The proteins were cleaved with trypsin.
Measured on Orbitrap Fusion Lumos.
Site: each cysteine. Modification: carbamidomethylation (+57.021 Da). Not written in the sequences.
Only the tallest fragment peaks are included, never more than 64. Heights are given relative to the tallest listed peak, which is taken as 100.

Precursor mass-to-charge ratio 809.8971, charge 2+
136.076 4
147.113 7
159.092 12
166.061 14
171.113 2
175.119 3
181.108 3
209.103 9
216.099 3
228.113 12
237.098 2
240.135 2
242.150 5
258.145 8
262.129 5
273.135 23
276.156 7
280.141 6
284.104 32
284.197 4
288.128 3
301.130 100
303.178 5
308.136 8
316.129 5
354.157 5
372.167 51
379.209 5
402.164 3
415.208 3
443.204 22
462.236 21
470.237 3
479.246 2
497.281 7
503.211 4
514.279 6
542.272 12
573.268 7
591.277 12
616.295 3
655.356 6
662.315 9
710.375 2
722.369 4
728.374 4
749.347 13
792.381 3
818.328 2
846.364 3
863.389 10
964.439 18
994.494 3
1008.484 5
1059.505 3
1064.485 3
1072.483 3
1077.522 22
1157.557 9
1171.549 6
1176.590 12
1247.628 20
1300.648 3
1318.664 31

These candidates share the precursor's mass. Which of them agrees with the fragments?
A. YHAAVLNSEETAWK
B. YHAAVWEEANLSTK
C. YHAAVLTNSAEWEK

Option C: YHAAVLTNSAEWEK. Matched b and y ions stand at 12 for A, 10 for B and 19 for C.

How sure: 99%
Peak annotations: 301.130 [b2] | 372.167 [b3] | 1318.664 [y12] | 273.135 [a2] | 1077.522 [y9] | 443.204 [b4] | 462.236 [y3] | 1247.628 [y11] | 964.439 [y8] | 749.347 [y6] | 1176.590 [y10] | 542.272 [b5] | 159.092 [W immonium] | 591.277 [y4] | 863.389 [y7] | 662.315 [y5] | 209.103 [internal HA] | 1157.557 [b11] | 258.145 [y2-H2O] | 147.113 [y1] | 573.268 [y4-H2O] | 276.156 [y2] | 514.279 [a5] | 655.356 [b6] | 280.141 [internal HAA] | 379.209 [internal HAAV] | 316.129 [internal EW] | 354.157 [b3-H2O] | 242.150 [internal AAV] | 136.076 [Y immonium] | 1059.505 [y9-H2O] | 402.164 [internal NSAE] | 415.208 [a4] | 1300.648 [y12-H2O] | 216.099 [internal TN] | 181.108 [internal HA-CO] | 846.364 [y7-NH3] | 470.237 [b9-H2O^2] | 479.246 [b9^2]
Likely co-fragmented peptide: VALVYGQM(ox)NEPPGAR, 2+, precursor 809.41. Ions: 171.113 [b2] | 175.119 [y1] | 284.197 [b3] | 303.178 [y3] | 497.281 [y5] | 1072.483 [y10]